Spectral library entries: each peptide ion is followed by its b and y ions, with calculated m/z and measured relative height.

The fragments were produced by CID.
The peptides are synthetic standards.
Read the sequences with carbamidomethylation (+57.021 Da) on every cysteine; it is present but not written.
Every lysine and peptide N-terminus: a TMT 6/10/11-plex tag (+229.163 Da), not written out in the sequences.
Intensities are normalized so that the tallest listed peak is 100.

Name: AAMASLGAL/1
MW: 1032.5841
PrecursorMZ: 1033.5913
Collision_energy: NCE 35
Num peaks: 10
301.207 2 b1
372.244 10 b2
503.285 22 b3
531.314 1 y6
574.322 30 b4
661.354 47 b5
662.354 1 y7
774.438 40 b6
831.460 61 b7
902.497 100 b8

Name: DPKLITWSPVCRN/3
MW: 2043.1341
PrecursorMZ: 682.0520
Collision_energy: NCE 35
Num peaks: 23
345.197 24 b1
400.258 3 b3++
449.193 1 y3
456.800 14 b4++
513.342 24 b5++
563.865 14 b6++
623.324 2 y10++
645.314 12 y5
656.905 8 b7++
700.421 12 b8++
732.346 8 y6
748.948 3 b9++
798.482 5 b10++
799.508 5 b3
801.953 2 y11++
850.479 100 y12++
878.497 3 b11++
912.592 1 b4
918.425 8 y7
1019.473 15 y8
1025.676 1 b5
1132.557 3 y9
1245.641 2 y10

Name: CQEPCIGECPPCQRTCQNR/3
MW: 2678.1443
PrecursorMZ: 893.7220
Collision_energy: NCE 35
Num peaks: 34
289.162 1 y2
390.201 9 b1
417.220 2 y3
481.733 2 y7++
518.259 13 b2
561.748 2 y8++
577.251 4 y4
610.275 5 y9++
647.302 53 b3
658.801 23 y10++
678.299 9 y5
738.816 55 y11++
744.355 5 b4
803.338 9 y12++
831.848 9 y13++
834.400 9 y6
904.385 10 b5
962.458 2 y7
968.406 2 y15++
1001.434 5 b14++
1017.469 100 b6
1051.958 3 b15++
1074.491 6 b7
1081.453 10 y17++
1131.973 4 b16++
1145.483 10 y18++
1196.002 3 b17++
1203.534 29 b8
1219.542 1 y9
1253.024 33 b18++
1316.595 1 y10
1363.564 15 b9
1460.617 2 b10
1557.670 2 b11

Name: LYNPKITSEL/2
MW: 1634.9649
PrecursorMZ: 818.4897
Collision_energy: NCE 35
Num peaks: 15
343.254 30 b1
506.318 28 b2
537.839 58 b5++
594.381 63 b6++
620.361 53 b3
644.905 39 b7++
688.421 29 b8++
717.413 3 b4
752.942 100 b9++
919.566 6 y6
1016.619 70 y7
1074.671 4 b5
1130.662 30 y8
1187.755 4 b6
1293.725 39 y9

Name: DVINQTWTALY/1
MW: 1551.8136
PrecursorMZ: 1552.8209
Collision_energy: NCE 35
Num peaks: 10
444.266 3 b2
557.350 11 b3
671.393 12 b4
799.451 30 b5
882.436 17 y7
900.499 34 b6
1086.578 33 b7
1187.626 42 b8
1258.663 75 b9
1371.747 100 b10